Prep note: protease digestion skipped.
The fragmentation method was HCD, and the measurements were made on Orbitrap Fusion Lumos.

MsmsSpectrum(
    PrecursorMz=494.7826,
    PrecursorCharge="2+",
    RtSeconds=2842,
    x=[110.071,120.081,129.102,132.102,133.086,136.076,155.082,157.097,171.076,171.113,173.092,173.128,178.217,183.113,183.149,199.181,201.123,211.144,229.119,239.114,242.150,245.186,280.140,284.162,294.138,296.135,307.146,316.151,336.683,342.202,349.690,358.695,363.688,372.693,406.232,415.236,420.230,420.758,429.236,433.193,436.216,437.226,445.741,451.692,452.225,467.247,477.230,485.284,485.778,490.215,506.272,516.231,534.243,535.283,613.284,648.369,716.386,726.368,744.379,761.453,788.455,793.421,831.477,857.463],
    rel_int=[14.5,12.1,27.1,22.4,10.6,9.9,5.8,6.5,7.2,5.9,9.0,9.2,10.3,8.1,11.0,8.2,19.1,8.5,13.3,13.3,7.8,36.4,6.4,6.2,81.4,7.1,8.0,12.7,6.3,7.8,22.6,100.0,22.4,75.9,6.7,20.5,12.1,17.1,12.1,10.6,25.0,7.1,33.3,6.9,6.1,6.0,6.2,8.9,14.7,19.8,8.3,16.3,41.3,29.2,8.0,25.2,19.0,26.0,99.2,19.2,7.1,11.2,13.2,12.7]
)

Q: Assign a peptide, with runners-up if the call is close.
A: THGHTPIIL (prob. 99%)

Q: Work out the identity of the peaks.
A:
132.102: y1 +L
245.186: y2 +I
239.114: b2 +TH
296.135: b3 +G
433.193: b4 +H
534.243: b5 +T
316.151: b6 2+ +P
744.379: b7 +I
372.693: b7 2+
857.463: b8 +I
429.236: b8 2+
516.231: b5-H2O
613.284: b6-H2O
307.146: b6-H2O 2+
726.368: b7-H2O
363.688: b7-H2O 2+
420.230: b8-H2O 2+
716.386: a7
485.778: precursor-H2O 2+
110.071: imm. H

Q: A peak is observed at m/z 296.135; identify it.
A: At m/z 296.135 the ion is b3, which denotes the first 3 residues (THG), charge 1+.

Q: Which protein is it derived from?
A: Chromodomain-helicase-DNA-binding protein 6 (CHD6, Q8TD26), residues 2200 to 2208.